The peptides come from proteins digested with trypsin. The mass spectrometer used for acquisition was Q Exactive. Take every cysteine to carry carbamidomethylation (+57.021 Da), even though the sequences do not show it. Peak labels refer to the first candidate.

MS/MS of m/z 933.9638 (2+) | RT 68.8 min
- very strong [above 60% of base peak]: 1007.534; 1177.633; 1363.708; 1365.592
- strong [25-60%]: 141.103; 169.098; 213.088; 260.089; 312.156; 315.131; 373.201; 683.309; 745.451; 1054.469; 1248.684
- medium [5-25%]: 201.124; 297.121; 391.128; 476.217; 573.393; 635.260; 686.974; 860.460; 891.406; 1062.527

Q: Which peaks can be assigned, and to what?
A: 1177.63 = y11; 1363.71 = y13; 1007.53 = y9; 1248.68 = y12; 260.09 = b3; 745.45 = y7; 201.12 = TV internal; 860.46 = y8; 573.39 = y5; 391.13 = b4

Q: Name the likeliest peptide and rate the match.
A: GDSMIDAGIFDGDTVIIK
Confidence: almost certain

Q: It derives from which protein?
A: LexA repressor (lexA, Q57CZ5), residues 159 to 176.

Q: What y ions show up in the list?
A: y5, y7, y8, y9, y11, y12 and y13.